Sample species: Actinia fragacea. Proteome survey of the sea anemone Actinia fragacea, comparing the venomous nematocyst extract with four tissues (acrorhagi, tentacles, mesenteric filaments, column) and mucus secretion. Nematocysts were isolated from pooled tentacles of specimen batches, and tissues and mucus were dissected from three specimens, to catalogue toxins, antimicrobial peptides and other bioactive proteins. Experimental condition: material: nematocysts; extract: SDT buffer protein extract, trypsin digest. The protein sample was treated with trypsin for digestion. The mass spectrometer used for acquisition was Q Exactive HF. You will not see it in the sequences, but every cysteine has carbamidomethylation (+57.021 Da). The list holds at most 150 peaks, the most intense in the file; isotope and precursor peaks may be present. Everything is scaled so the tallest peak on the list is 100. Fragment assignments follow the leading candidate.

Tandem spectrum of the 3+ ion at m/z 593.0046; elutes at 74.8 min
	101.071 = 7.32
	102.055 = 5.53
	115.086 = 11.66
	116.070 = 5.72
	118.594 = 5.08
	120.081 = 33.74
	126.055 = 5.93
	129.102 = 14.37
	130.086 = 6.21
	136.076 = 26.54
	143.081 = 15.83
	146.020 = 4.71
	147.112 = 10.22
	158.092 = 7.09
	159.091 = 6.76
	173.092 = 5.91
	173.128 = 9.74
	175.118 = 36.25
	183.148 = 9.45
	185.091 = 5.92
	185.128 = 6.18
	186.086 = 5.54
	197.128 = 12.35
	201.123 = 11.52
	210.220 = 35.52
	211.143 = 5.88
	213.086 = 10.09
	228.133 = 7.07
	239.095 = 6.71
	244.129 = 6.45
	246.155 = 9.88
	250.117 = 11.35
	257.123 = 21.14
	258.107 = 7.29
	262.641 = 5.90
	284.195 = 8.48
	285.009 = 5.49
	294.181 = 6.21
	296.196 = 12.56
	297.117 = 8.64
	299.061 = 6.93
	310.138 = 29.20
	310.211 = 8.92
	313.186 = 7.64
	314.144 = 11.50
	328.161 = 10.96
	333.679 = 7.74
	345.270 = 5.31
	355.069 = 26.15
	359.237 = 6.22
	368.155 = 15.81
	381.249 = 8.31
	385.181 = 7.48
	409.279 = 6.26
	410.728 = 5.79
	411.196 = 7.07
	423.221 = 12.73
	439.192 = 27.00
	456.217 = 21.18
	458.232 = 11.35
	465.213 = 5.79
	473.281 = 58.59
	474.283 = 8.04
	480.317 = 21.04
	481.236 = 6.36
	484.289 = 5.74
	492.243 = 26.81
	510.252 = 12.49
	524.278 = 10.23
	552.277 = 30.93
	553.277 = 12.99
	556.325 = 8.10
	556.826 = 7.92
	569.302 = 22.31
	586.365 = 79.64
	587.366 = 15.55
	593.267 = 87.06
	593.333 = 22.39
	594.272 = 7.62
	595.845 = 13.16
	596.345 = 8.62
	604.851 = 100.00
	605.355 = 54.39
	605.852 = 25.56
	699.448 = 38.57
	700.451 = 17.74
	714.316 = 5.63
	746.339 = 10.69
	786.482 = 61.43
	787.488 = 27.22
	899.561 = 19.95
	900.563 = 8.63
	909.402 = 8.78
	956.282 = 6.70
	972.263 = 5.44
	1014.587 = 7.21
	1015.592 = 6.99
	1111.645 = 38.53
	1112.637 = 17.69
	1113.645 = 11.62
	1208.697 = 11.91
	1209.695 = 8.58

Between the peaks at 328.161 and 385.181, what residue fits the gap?
The difference is 57.020, which corresponds to glycine (G), residue mass 57.021.

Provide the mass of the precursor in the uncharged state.
It comes to 1775.992 Da, via (m/z − 1.00728) × 3.

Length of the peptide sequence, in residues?
Peptide length = 18 residues.

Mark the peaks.
a2: 115.09
b2: 143.08
y1-NH3: 158.09
int. LS-CO: 173.13
y1: 175.12
int. LP-CO: 183.15
int. PD-CO: 185.09
int. AL: 185.13
int. AN: 186.09
int. LS: 201.12
int. LP: 211.14
int. PD: 213.09
int. IN: 228.13
y2: 246.16
b3: 257.12
int. PPD: 310.14
int. AGAL: 313.19
int. ANAG: 314.14
b4: 328.16
y3: 359.24
b5-NH3: 368.16
b5: 385.18
int. LPPD: 423.22
b6-NH3: 439.19
b6: 456.22
y4: 473.28
y4 iso1: 474.28
int. PPDLS: 510.25
b7-NH3: 552.28
b7-NH3 iso1: 553.28
y10(2+): 556.33
y10(2+) iso1: 556.83
b7: 569.30
y5: 586.37
y5 iso1: 587.37
y11-H2O(2+): 595.85
y11-H2O(2+) iso1: 596.35
y11(2+): 604.85
y11(2+) iso1: 605.36
y11(2+) iso2: 605.85
y6: 699.45
y6 iso1: 700.45
y7: 786.48
y7 iso1: 787.49
y8: 899.56
y8 iso1: 900.56
y9: 1014.59
y9 iso1: 1015.59
y10: 1111.65
y11: 1208.70
y11 iso1: 1209.70

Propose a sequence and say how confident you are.
AANAGALPPDLSLINLAR (prob. 99%)